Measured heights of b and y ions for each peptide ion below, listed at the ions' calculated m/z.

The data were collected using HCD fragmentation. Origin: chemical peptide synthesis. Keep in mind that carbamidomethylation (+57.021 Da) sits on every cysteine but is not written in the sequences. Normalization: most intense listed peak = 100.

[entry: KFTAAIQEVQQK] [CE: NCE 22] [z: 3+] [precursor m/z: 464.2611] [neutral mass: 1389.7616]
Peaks
147.113 | 4 "y1"
202.119 | 1 "y3²⁺"
251.653 | 3 "y4²⁺"
260.150 | 1 "b5²⁺"
275.171 | 6 "y2"
276.171 | 1 "b2"
316.174 | 1 "y5²⁺"
316.692 | 8 "b6²⁺"
377.218 | 2 "b3"
380.203 | 15 "y6²⁺"
380.721 | 9 "b7²⁺"
403.230 | 11 "y3"
436.745 | 5 "y7²⁺"
445.243 | 6 "b8²⁺"
448.255 | 5 "b4"
472.264 | 1 "y8²⁺"
494.777 | 1 "b9²⁺"
502.298 | 27 "y4"
507.783 | 1 "y9²⁺"
519.293 | 100 "b5"
558.306 | 1 "y10²⁺"
558.806 | 1 "b10²⁺"
622.835 | 1 "b11²⁺"
631.341 | 64 "y5"
632.377 | 54 "b6"
759.400 | 32 "y6"
872.484 | 1 "y7"
889.478 | 6 "b8"
988.546 | 1 "b9"
1014.558 | 1 "y9"
1116.605 | 1 "b10"

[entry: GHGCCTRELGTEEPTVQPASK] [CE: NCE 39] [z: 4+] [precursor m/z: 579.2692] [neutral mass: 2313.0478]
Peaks
147.113 | 13 "y1"
195.088 | 79 "b2"
234.145 | 26 "y2"
252.109 | 11 "b3"
305.182 | 10 "y3"
402.235 | 100 "y4"
412.140 | 3 "b4"
414.235 | 20 "y8²⁺"
415.163 | 2 "b7²⁺"
479.685 | 11 "b8²⁺"
530.293 | 7 "y5"
536.227 | 11 "b9²⁺"
564.737 | 17 "b10²⁺"
572.170 | 1 "b5"
615.261 | 16 "b11²⁺"
629.362 | 18 "y6"
679.782 | 16 "b12²⁺"
730.409 | 19 "y7"
744.304 | 11 "b13²⁺"
827.462 | 21 "y8"
958.362 | 3 "b8"
1071.446 | 2 "b9"
1128.467 | 4 "b10"
1229.515 | 3 "b11"
1358.558 | 2 "b12"
1487.600 | 2 "b13"

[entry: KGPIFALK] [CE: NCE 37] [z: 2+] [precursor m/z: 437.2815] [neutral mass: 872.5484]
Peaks
147.113 | 100 "y1"
186.124 | 16 "b2"
260.197 | 43 "y2"
331.234 | 38 "y3"
344.723 | 11 "y6²⁺"
396.261 | 17 "b4"
478.302 | 59 "y4"
543.329 | 25 "b5"
591.386 | 11 "y5"
614.366 | 27 "b6"
688.439 | 28 "y6"
745.461 | 65 "y7"

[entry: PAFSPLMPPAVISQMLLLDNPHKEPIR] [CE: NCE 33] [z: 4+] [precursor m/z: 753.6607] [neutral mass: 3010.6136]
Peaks
169.097 | 15 "b2"
175.119 | 9 "y1"
316.166 | 8 "b3"
385.256 | 14 "y3"
403.198 | 13 "b4"
495.778 | 5 "y8²⁺"
500.250 | 5 "b5"
514.298 | 11 "y4"
609.833 | 13 "y10²⁺"
613.334 | 33 "b6"
642.393 | 6 "y5"
666.375 | 21 "y11²⁺"
668.375 | 11 "y17³⁺"
722.917 | 22 "y12²⁺"
724.405 | 8 "y19³⁺"
744.375 | 42 "b7"
756.756 | 100 "y20³⁺"
788.437 | 24 "y13²⁺"
852.467 | 8 "y14²⁺"
876.505 | 8 "y7"
895.983 | 32 "y15²⁺"
952.525 | 20 "y16²⁺"
990.548 | 15 "y8"
1002.059 | 7 "y17²⁺"
1009.518 | 14 "b10"
1037.578 | 8 "y18²⁺"
1086.104 | 19 "y19²⁺"
1105.575 | 7 "y9"
1108.586 | 13 "b11"
1134.630 | 13 "y20²⁺"
1218.659 | 6 "y10"

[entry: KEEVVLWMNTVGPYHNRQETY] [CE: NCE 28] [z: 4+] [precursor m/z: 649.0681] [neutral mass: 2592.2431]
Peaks
182.081 | 86 "y1"
283.129 | 4 "y2"
442.747 | 14 "b7²⁺"
486.256 | 11 "b4"
585.324 | 39 "b5"
604.278 | 10 "y9²⁺"
615.813 | 9 "b10²⁺"
632.621 | 6 "y15³⁺"
632.789 | 67 "y10²⁺"
682.323 | 61 "y11²⁺"
698.408 | 93 "b6"
732.847 | 44 "y12²⁺"
789.868 | 100 "y13²⁺"
810.374 | 12 "y6"
855.389 | 52 "y14²⁺"
884.488 | 55 "b7"
947.433 | 11 "y7"
948.428 | 19 "y15²⁺"
1015.528 | 8 "b8"

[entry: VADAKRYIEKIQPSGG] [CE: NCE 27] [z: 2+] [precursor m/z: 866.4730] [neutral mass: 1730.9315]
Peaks
220.093 | 13 "y3"
317.146 | 96 "y4"
445.204 | 19 "y5"
587.833 | 5 "b10²⁺"
644.375 | 11 "b11²⁺"
686.383 | 13 "y7"
708.404 | 100 "b12²⁺"
723.907 | 27 "y13²⁺"
756.930 | 15 "b13²⁺"
800.446 | 14 "b14²⁺"
815.426 | 7 "y8"
828.957 | 15 "b15²⁺"
917.520 | 8 "b8"
1046.563 | 12 "b9"
1174.658 | 13 "b10"
1287.742 | 32 "b11"
1415.801 | 60 "b12"

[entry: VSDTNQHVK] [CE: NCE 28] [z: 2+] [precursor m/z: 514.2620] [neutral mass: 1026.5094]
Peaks
147.113 | 41 "y1"
187.108 | 26 "b2"
246.181 | 14 "y2"
363.698 | 9 "y6²⁺"
383.240 | 13 "y3"
421.212 | 22 "y7²⁺"
464.728 | 78 "y8²⁺"
625.342 | 13 "y5"
726.389 | 34 "y6"
782.343 | 14 "b7"
841.416 | 81 "y7"
881.411 | 13 "b8"
928.448 | 100 "y8"

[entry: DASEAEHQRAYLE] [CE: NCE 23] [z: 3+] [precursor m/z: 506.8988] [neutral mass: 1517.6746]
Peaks
148.060 | 13 "y1"
187.071 | 17 "b2"
261.145 | 3 "y2"
274.103 | 2 "b3"
458.735 | 2 "y7²⁺"
523.257 | 2 "y8²⁺"
548.244 | 1 "b10²⁺"
558.775 | 9 "y9²⁺"
623.297 | 12 "y10²⁺"
629.776 | 7 "b11²⁺"
651.346 | 1 "y5"
666.813 | 100 "y11²⁺"
686.318 | 9 "b12²⁺"
702.331 | 4 "y12²⁺"
779.405 | 2 "y6"
916.464 | 1 "y7"

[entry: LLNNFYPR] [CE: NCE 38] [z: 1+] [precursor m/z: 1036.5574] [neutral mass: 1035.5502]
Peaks
175.119 | 48 "y1"
227.175 | 48 "b2"
272.172 | 100 "y2"
341.218 | 53 "b3"
435.235 | 28 "y3"
455.261 | 47 "b4"
582.303 | 18 "y4"
602.330 | 53 "b5"
696.346 | 13 "y5"

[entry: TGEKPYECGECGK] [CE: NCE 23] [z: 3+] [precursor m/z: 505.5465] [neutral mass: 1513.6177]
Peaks
147.113 | 8 "y1"
159.076 | 31 "b2"
204.134 | 5 "y2"
288.119 | 6 "b3"
338.669 | 5 "b6²⁺"
355.633 | 37 "y6²⁺"
364.165 | 6 "y3"
403.190 | 41 "b7²⁺"
483.205 | 23 "b8²⁺"
493.208 | 14 "y4"
550.229 | 63 "y5"
614.260 | 20 "y10²⁺"
676.330 | 13 "b6"
678.782 | 67 "y11²⁺"
707.292 | 100 "y12²⁺"
710.260 | 50 "y6"
805.373 | 28 "b7"

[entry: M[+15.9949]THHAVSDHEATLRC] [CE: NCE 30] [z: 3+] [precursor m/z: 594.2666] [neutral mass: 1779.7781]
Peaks
179.048 | 4 "y1"
386.149 | 2 "b3"
443.714 | 12 "y7²⁺"
516.719 | 8 "b9²⁺"
544.743 | 7 "y9²⁺"
549.281 | 4 "y4"
581.241 | 8 "b10²⁺"
594.277 | 100 "y10²⁺"
620.318 | 19 "y5"
629.796 | 6 "y11²⁺"
693.314 | 3 "b6"
698.325 | 10 "y12²⁺"
749.361 | 13 "y6"
766.855 | 4 "y13²⁺"
817.379 | 3 "y14²⁺"
895.373 | 5 "b8"